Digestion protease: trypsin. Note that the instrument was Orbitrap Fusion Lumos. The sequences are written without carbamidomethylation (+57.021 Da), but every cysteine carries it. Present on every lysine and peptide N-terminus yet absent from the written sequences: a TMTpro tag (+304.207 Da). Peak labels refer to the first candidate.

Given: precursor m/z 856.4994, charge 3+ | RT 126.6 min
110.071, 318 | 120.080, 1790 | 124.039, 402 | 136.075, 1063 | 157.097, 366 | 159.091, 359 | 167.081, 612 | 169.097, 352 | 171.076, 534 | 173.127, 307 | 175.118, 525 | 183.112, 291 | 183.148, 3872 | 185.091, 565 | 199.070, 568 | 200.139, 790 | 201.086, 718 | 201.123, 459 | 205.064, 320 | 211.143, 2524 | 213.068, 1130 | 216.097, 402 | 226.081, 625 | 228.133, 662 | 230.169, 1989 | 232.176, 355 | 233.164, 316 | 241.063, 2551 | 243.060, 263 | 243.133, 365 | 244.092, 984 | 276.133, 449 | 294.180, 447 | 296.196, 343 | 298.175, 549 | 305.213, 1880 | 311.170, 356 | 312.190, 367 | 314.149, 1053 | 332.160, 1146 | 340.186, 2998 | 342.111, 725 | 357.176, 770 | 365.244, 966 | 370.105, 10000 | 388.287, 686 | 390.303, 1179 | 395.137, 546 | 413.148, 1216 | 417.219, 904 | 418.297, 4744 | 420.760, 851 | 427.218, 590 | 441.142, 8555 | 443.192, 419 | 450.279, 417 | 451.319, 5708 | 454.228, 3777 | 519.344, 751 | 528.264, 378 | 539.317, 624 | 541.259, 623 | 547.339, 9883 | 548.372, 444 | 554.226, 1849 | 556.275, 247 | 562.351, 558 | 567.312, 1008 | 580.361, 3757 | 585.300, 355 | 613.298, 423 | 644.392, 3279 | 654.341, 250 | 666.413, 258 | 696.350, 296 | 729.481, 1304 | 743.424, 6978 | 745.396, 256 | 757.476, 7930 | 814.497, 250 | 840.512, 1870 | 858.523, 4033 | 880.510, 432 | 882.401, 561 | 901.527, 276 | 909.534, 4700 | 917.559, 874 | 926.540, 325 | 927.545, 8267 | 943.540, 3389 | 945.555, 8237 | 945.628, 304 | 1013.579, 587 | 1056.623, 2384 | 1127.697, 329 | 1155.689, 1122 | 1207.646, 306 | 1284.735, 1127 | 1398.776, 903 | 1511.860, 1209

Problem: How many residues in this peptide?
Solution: Number of residues: 17.

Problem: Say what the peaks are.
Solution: immonium Y at 136.08, SP-CO internal at 157.10, SP-H2O internal at 167.08, IS-CO internal at 173.13, IS-H2O internal at 183.11, PI-CO internal at 183.15, SP internal at 185.09, NI-CO internal at 200.14, IS internal at 201.12, PI internal at 211.14, EN-CO internal at 216.10, EN-H2O internal at 226.08, NI internal at 228.13, IE internal at 243.13, EN internal at 244.09, PIT-H2O internal at 294.18, SPI internal at 298.18, tag ion at 305.21, PIT internal at 312.19, EPI internal at 340.19, IEN internal at 357.18, a1 at 390.30, b1 at 418.30, SPIE internal at 427.22, y1 at 451.32, PIEN internal at 454.23, a2 at 519.34, b2 at 547.34, y2-H2O at 562.35, PIENI internal at 567.31, y2 at 580.36, b3 at 644.39, a4 at 729.48, y3 at 743.42, b4 at 757.48, b5-H2O at 840.51, b5 at 858.52, a6 at 917.56, b6-H2O at 927.55, y5 at 943.54, b6 at 945.56, y6 at 1056.62, a8 at 1127.70, b8 at 1155.69, b9 at 1284.74, b10 at 1398.78, b11 at 1511.86

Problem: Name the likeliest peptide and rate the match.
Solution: IEPITSPIENIISIYEK
Match confidence: 99%
Other contenders: -

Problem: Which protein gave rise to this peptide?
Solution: Cytoskeleton-associated protein 2 (Ckap2, Q3V1H1), residues 459 to 475.